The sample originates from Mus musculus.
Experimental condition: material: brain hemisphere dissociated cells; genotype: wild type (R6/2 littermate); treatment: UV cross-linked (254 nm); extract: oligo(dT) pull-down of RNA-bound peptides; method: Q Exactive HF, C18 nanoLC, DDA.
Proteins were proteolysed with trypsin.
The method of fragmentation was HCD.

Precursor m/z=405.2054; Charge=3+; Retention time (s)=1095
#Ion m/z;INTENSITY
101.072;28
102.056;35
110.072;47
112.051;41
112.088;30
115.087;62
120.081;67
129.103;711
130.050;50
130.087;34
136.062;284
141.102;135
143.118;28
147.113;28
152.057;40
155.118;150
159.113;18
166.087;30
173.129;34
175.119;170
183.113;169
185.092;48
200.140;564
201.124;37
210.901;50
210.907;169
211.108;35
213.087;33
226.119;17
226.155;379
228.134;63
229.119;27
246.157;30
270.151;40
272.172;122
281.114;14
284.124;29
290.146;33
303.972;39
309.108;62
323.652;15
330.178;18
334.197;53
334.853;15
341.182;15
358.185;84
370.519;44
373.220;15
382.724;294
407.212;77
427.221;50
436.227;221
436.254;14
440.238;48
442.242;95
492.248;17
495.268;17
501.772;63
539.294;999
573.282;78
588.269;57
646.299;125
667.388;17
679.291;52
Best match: NIDPKP[Oxidation]C[Carbamidomethyl]TPR (90%)
Elemental formula: C50H84N16O17S
Monoisotopic mass: 1212.5921 Da
Share of listed intensity explained: 22%
Bonds covered: 7 of 9
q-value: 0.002
Protein match: DAZ-associated protein 1 (Dazap1, Q9JII5)
Protein's organism: Mus musculus
Order not fixed by the main ion series: N1-I2, P4-K5
Marked peaks:
112.088 → imm R-NH3
175.119 → y1
200.140 → a2
211.108 → b2-NH3
228.134 → b2
272.172 → y2
323.652 → y5^2+
341.182 → b6^2+
373.220 → y3
427.221 → y7-H2O^2+
436.227 → y7^2+
646.299 → y5